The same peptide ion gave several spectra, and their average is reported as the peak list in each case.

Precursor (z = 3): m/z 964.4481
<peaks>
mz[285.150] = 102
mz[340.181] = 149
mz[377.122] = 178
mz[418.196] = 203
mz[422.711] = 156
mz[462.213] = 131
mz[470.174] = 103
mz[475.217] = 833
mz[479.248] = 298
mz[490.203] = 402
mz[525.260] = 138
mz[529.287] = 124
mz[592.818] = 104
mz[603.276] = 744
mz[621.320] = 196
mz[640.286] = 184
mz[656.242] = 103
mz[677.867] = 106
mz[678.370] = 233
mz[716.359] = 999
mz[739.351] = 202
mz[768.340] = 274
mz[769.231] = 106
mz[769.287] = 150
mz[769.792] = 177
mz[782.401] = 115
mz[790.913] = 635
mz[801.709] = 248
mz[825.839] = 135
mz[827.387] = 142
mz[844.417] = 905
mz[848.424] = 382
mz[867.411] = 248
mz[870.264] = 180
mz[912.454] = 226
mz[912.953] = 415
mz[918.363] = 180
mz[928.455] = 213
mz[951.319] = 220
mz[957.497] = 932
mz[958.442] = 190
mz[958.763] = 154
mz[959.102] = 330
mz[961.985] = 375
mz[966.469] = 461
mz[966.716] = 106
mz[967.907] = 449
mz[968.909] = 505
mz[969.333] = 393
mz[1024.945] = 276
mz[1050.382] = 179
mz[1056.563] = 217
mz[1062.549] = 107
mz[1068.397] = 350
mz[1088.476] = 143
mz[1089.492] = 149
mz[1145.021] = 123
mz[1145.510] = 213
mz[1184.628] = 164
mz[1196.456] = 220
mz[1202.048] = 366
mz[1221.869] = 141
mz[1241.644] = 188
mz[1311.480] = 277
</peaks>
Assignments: 716.359 y6, 957.497 y8, 844.417 y7, 475.217 y4, 603.276 y5, 790.913 y14^2+, 912.953 y16^2+ M+1, 969.333 b8, 848.424 y15^2+, 961.985 y17^2+, 1068.397 b9, 959.102 precursor-17^3+ M+1, 479.248 y8^2+, 1311.480 b11, 912.454 y16^2+, 1196.456 b10, 951.319 b8-18, 1056.563 y9, 418.196 y3, 621.320 y11^2+, 1241.644 y11, 870.264 b7, 1050.382 b9-18, 1184.628 y10, 422.711 y7^2+, 958.763 precursor-17^3+, 340.181 internal PEL, 827.387 y7-17, 525.260 internal PELGQ, 782.401 y14-17^2+, 677.867 y12^2+, 592.818 y10^2+, 470.174 internal QDPE, 285.150 internal GQV
Likeliest peptide: EFC[+57.0215]C[+57.0215]N[+0.9840]GTVVQDPELGQVIQLQGDQR
Chance of being right: 99%
Close rivals: n/a
Mods: carbamidomethylation on C3, carbamidomethylation on C4 and deamidation on N5 | Formula: C120H191N35O44S2 | Calculated monoisotopic mass: 2890.3226 Da | Bond coverage: 15 of 24 | From protein: Protein translation factor SUI1 homolog (TIF, P56330) | Residues: 68-92 | Protein's organism: Zea mays

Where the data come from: Sample from Zea mays. Acquired with CID fragmentation.